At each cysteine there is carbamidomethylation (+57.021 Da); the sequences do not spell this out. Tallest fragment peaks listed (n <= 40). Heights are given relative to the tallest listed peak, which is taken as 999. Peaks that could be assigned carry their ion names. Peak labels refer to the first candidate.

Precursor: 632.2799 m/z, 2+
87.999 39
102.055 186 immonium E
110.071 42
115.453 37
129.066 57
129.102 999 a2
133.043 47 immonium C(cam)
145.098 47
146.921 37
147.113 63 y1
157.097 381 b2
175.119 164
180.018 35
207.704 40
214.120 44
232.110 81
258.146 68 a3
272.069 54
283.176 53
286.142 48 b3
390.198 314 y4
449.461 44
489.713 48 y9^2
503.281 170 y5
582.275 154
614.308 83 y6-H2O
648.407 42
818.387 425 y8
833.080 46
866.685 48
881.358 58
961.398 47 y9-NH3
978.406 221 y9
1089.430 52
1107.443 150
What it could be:
1. GVECGEELGGEK: 0.99
Modifications: only the fixed ones; Precursor mass error: +0.3 ppm; Intensity explained: 70%; From protein: FFD and TFG box motifs protein (TGGT1_269650, A0A125YUH5); Position in protein: 396-407; Neutral mass: 1262.545 Da

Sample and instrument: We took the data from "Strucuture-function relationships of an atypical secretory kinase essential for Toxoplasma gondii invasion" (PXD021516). The sample under study is from Toxoplasma gondii GT1. Enzyme used for proteolysis: trypsin. Run on Q Exactive Plus.